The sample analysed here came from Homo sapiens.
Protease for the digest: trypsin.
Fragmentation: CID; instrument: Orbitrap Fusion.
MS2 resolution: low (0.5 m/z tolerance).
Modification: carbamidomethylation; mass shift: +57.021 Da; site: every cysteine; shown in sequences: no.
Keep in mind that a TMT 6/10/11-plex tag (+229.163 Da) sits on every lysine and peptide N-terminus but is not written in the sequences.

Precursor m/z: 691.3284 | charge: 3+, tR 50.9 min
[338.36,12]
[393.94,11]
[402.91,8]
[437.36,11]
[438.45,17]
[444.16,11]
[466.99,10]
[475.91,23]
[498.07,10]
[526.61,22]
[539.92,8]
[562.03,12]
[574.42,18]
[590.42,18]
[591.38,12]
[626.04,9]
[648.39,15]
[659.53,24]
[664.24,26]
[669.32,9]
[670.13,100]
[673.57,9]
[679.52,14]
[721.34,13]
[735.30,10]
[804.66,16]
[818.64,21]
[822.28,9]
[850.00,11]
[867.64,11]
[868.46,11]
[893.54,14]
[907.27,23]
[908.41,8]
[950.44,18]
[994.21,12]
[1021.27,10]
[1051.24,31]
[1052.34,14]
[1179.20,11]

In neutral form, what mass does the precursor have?
Evaluating 3 × (m/z − 1.00728) gives 2070.963 Da.

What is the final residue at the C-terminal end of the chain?
R, that is, arginine.

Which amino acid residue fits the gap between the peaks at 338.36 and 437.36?
A residue mass of 99.07, that of valine (V), matches the observed gap of 99.00.

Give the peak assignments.
- y9+, 1051.24
- y7+, 907.27
- y14+++ or b8++, 475.91
- y9++, 526.61
- b15++, 818.64
- y4+ or b11-H2O++, 574.42
- y11++, 590.42
- b8+, 950.44
- b4+, 648.39
- y9+ isotope, 1052.34
- b7+, 893.54
- y5+, 721.34
- y10++, 562.03
- y2+, 338.36
- b2+, 444.16
- y3+, 437.36
- b5+, 735.30
- y12++, 626.04
- y13++, 669.32
- b6+, 822.28
- b10++, 539.92
- y7+ isotope, 908.41

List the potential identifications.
{"DVM(+15.99)GSSAGAGSGEFHVYR": "very high, 99%"}

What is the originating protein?
PRKR-interacting protein 1 (PRKRIP1, Q9H875), residues 66 to 83.

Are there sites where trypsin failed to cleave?
Missed cleavages: none.

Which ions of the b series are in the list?
b2, b4, b5, b6, b7, b8, b10 and b15.